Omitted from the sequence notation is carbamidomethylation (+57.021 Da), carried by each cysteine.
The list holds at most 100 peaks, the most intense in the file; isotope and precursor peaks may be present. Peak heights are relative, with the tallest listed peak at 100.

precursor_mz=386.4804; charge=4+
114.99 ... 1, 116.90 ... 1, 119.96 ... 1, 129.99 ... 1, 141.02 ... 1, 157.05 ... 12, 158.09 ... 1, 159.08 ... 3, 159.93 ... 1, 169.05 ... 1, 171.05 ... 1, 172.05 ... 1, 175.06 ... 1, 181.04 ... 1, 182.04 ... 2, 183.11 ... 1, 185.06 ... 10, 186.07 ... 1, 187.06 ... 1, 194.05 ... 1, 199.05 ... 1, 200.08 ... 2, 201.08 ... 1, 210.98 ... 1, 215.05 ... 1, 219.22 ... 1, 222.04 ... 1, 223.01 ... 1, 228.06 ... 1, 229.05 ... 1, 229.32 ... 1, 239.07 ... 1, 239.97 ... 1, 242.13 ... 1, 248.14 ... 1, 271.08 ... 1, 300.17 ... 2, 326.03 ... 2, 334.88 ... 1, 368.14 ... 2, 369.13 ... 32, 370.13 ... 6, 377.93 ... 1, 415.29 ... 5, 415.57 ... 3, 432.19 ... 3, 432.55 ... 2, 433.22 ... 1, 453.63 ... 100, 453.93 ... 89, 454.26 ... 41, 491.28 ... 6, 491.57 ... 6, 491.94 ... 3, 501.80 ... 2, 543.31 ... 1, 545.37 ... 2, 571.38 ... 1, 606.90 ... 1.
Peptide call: ALDLKPGDRVLFAK
ID confidence: fairly high, 90%
Other contenders: none found
Modifications: none | Elemental formula: C71H119N19O19 | Theoretical neutral mass: 1541.8930 Da | Precursor mass error: -0.3 ppm | Share of listed intensity explained: 37% | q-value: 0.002 | Protein: Co-chaperonin GroES (groES, A0A1E7YR33) | Measured neutral mass: 1541.892 Da | Residues whose order the peaks leave open: D3-K5, P6-K14
Peak assignments: 501.80 = y9²⁺ | 491.57 = y13³⁺ | 185.06 = b2 | 157.05 = a2 | 453.63 = y8²⁺ or y12³⁺

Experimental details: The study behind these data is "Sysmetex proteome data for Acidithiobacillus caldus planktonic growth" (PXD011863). Species of origin: Acidithiobacillus caldus. Conditions of this sample: material: planktonic cells. Enzyme used for proteolysis: trypsin. The instrument in this experiment was LTQ Orbitrap Elite. Fragment masses are of low resolution, good to about 0.5 m/z.